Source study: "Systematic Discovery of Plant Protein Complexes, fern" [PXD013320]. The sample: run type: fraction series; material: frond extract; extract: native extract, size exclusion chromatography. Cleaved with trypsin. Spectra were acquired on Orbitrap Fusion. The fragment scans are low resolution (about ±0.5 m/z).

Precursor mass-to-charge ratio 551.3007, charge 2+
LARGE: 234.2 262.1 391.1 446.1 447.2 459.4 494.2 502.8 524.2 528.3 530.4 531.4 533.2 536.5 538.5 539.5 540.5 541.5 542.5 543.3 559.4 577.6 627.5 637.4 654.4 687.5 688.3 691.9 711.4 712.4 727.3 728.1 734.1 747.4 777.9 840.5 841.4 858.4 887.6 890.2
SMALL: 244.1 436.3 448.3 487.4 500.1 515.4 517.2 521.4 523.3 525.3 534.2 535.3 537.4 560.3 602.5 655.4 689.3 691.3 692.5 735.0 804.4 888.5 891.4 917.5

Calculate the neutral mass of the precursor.
1100.587 Da, found by subtracting 1.00728 from the m/z and multiplying the difference by 2.

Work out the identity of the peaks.
y6 654.4
y7 +G 711.4
y8 +E 840.5
b2 +NF 262.1
b3 +E 391.1
b8 858.4
y6-NH3 637.4
b5-NH3 528.3
b7-H2O 727.3
a2 234.2
a5 517.2
y2 or b2-H2O 244.1
parent-H2O^2+ 542.5
y6 isotope 655.4
y7 isotope 712.4
y8 isotope 841.4

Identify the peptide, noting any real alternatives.
NFEGPSLLPK
How sure: firm

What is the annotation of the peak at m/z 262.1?
The m/z 262.1 peak is b2, meaning the first 2 residues (NF), charge 1+.